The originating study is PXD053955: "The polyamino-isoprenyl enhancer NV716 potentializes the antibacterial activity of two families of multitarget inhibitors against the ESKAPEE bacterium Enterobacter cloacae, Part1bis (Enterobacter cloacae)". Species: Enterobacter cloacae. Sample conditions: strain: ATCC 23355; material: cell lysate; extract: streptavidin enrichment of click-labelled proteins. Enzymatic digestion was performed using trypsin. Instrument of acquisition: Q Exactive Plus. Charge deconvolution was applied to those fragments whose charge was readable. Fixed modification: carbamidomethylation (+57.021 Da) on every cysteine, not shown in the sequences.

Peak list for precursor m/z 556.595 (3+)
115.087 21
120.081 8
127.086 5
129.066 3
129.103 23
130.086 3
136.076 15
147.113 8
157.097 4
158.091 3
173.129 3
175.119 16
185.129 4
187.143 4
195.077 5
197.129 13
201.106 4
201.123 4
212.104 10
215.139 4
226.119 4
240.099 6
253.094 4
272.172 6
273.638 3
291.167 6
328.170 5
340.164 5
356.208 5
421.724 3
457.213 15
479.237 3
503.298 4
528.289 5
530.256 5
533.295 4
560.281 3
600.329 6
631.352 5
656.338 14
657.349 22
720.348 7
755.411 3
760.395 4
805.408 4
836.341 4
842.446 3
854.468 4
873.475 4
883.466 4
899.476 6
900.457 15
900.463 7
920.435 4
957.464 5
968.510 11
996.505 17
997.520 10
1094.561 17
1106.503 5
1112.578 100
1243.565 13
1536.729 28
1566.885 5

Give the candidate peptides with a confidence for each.
* MPPVHDAN(deam)GSQELGSK: 0.99

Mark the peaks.
mz,ion
129.103,y1-H2O+
130.086,y1-NH3+
147.113,y1+
201.106,a2+
291.167,y3+
533.295,y5+
720.348,y14++
805.408,y8+
920.435,y9+
1106.503,y11+
1243.565,y12+
1536.729,y15+

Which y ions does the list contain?
y1, y3, y5, y8, y9, y11, y12, y14 and y15.

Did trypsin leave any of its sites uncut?
None were missed.